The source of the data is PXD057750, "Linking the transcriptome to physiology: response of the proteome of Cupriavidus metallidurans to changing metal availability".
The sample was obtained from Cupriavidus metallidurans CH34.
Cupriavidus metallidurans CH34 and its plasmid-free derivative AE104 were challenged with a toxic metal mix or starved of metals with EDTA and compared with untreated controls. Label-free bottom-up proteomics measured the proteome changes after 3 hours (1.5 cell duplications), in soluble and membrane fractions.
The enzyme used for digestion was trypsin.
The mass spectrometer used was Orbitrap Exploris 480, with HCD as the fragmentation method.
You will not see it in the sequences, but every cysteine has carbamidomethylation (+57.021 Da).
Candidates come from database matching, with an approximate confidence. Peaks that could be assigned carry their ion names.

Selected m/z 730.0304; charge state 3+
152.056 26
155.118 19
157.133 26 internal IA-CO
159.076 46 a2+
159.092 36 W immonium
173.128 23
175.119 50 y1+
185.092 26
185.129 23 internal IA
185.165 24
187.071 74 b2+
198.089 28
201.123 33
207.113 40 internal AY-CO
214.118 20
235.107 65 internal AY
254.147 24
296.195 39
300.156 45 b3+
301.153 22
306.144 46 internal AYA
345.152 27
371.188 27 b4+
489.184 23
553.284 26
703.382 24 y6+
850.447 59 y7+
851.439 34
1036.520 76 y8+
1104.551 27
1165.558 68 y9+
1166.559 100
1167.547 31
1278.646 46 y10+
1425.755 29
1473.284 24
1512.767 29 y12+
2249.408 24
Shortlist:
1. GEIAYAASFIEWFAEEAKR (prob. 0.99)
Modifications: none; Formula: C102H146N24O30; Calculated monoisotopic mass: 2187.0637 Da; Precursor error: +2.6 ppm; Explained intensity: 55%; Bond coverage: 10 of 18; Stretches of unproven order: G1-E2, Y5-A7, S8-F9, A14-K18